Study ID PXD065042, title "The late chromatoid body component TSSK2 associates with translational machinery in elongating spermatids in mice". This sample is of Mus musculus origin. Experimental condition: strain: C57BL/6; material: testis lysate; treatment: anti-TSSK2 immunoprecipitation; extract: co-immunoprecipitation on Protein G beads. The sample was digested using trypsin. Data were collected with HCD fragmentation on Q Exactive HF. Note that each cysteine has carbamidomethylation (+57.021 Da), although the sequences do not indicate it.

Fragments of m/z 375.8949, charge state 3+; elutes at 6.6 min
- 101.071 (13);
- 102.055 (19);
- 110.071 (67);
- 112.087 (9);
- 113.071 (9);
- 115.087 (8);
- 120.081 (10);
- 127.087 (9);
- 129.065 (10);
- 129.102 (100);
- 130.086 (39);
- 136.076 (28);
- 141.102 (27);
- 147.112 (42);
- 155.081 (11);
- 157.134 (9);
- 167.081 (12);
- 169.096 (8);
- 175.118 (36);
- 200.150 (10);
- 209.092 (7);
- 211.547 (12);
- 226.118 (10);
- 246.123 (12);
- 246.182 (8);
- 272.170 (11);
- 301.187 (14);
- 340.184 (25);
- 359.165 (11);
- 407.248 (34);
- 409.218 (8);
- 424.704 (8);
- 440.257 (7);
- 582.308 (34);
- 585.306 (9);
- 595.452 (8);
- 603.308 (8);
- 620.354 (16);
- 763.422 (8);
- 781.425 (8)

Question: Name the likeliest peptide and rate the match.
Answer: IRHVSSTVVK (0.99)

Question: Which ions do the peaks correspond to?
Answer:
129.102  y1-18
110.071  Imm-H
147.112  y1
130.086  y1-17
407.248  b3
620.354  y6
112.087  Imm-R-17
127.087  b2-17^2
763.422  b7-18
246.182  y2
781.425  b7

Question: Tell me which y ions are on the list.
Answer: y1, y2 and y6.

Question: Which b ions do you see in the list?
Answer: b3 and b7.